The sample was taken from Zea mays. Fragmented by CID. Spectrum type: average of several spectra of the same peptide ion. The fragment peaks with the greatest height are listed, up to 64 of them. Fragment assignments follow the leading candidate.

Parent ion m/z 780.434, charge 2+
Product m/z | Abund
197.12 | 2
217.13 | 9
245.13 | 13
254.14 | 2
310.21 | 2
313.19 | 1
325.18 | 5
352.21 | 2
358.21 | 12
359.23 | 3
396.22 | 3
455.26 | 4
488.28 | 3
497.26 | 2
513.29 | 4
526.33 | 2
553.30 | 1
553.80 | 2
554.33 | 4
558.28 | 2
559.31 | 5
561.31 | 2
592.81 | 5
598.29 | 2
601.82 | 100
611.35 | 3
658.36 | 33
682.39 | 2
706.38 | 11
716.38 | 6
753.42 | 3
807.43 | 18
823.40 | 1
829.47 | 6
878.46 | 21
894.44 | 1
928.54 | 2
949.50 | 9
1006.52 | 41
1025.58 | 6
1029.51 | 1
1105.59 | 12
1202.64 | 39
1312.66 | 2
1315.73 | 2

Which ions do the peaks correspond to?
197.12  int. PV
217.13  a2
245.13  b2
254.14  int. PVG
310.21  int. LPV
325.18  int. PVGA
358.21  b3
359.23  y3
396.22  int. PVGAA
455.26  b4
488.28  y4
497.26  int. PVGAAT
526.33  a5
553.30  y11++
554.33  b5
559.31  y5
592.81  y12-H2O++
601.82  y12++
611.35  b6
658.36  y13++
682.39  b7
706.38  y6
753.42  b8
807.43  y7
878.46  y8
949.50  y9
1006.52  y10
1105.59  y11
1202.64  y12
1315.73  y13

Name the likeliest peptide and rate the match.
#1 MLLPVGAATFAEALR (99%)

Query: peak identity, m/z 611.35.
m/z: 611.35 | Ion: b6 | Description: the first 6 residues (MLLPVG), charge 1+

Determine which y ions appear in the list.
y3, y4, y5, y6, y7, y8, y9, y10, y11, y12 and y13.

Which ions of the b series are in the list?
b2, b3, b4, b5, b6, b7 and b8.